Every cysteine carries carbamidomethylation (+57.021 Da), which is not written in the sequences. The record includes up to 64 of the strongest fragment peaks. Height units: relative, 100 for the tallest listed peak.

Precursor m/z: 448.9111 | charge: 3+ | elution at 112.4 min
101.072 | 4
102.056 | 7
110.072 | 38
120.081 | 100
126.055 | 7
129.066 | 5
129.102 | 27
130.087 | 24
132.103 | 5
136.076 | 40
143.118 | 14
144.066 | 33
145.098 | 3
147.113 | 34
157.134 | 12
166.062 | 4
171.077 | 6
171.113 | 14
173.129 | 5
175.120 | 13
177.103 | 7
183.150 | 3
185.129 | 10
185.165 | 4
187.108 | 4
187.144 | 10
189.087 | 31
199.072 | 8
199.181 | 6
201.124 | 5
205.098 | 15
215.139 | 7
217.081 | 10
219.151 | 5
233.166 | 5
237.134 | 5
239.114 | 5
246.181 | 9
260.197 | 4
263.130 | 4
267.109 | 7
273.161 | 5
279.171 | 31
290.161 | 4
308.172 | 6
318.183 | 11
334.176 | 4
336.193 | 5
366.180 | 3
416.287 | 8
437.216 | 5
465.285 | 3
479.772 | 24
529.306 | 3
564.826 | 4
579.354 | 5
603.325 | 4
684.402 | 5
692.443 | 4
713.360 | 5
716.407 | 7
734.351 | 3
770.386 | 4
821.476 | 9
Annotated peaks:
102.056 → Imm-E
110.072 → Imm-H
129.102 → y1-H2O
130.087 → y1-NH3
136.076 → Imm-Y
147.113 → y1
189.087 → a2
199.072 → b2-H2O
217.081 → b2
246.181 → y2
308.172 → internal-AVH
334.176 → internal-LYG
366.180 → internal-VHE
416.287 → y4
437.216 → internal-AVHE
479.772 → y8++
529.306 → y9++
564.826 → y10++
579.354 → y5
692.443 → y6
821.476 → y7
Top candidate: DTAVHELYGLVK (confidence 99%)
Formula: C61H97N15O19
Calculated mass: 1343.7085 Da
Precursor error: +2.2 ppm
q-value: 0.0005
Protein: Pumilio domain-containing protein 12 (puf-12, Q09622)
Position in protein: 268-279
Organism: Caenorhabditis elegans

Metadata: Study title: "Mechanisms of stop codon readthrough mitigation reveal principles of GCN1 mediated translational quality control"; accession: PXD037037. The study's record names Caenorhabditis elegans and Homo sapiens. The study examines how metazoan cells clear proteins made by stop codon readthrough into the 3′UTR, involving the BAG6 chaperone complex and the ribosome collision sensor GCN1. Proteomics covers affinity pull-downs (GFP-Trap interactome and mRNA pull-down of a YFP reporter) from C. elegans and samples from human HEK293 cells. The sample was digested using trypsin. The peptide ions were fragmented by HCD; the mass spectrometer was Q Exactive HF.